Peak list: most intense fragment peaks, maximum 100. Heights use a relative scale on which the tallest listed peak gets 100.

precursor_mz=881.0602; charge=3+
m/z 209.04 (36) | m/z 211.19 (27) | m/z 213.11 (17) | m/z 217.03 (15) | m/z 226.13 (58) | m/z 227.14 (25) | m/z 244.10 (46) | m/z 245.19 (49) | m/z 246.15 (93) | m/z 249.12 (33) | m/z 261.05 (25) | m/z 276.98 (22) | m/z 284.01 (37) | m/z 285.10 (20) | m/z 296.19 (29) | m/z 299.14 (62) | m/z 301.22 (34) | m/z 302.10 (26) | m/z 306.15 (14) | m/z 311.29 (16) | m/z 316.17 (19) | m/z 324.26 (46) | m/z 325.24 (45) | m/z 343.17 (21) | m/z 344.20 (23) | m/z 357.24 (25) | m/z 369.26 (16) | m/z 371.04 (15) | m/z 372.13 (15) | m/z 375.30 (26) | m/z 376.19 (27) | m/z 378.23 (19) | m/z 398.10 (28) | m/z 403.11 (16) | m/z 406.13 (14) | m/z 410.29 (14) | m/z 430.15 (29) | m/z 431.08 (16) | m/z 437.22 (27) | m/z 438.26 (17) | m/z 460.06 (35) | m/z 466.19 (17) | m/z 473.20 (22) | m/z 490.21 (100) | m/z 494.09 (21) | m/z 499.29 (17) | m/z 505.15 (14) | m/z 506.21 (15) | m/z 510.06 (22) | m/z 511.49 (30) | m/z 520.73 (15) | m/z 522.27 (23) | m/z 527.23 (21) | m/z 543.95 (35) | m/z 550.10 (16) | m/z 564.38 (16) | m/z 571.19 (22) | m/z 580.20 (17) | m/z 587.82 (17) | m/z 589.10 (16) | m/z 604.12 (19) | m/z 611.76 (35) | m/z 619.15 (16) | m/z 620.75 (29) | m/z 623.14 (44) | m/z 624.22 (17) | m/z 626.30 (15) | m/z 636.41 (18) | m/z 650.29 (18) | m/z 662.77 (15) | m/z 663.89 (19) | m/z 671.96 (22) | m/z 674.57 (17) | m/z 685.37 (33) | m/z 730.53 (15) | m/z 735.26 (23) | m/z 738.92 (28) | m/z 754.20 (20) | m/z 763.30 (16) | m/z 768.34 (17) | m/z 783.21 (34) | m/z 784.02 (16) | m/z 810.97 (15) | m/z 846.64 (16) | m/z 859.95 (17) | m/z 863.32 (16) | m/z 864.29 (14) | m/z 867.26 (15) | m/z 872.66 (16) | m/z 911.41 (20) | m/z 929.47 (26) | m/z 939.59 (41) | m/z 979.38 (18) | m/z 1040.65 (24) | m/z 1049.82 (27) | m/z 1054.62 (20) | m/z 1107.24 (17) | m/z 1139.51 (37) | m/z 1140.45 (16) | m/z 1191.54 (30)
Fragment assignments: 306.15 [y(3) +ESA]; 460.06 [y(5) +PG]; 244.10 [b(2) +DK]; 301.22 [b(3) +G]; 430.15 [b(4) +E]; 754.20 [b(7) +NPL]; 527.23 [b(9)++ or b(5)-NH3]
Leading candidate: DKGENPLIWHPDM(ox)DREMTPGESA 0.60; else DKGENPLIWHPDMDREM(ox)TPGESA 0.40
From protein: Uncharacterized N-acetyltransferase YlbP (ylbP, O34468); Protein's organism: Bacillus subtilis; Measured neutral mass: 2640.159 Da

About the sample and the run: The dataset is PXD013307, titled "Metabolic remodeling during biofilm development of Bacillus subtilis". Species of origin: Bacillus subtilis subsp. subtilis NCIB 3610 = ATCC 6051 = DSM 10. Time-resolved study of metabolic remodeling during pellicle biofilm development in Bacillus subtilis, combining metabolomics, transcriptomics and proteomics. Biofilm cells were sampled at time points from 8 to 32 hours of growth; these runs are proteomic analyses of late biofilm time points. Experimental condition: strain: NCIB 3610; material: pellicle biofilm cells; time: 32 h. Protease for the digest: trypsin. These are HCD spectra. Fragments were measured at unit resolution, so match them within 0.5 m/z.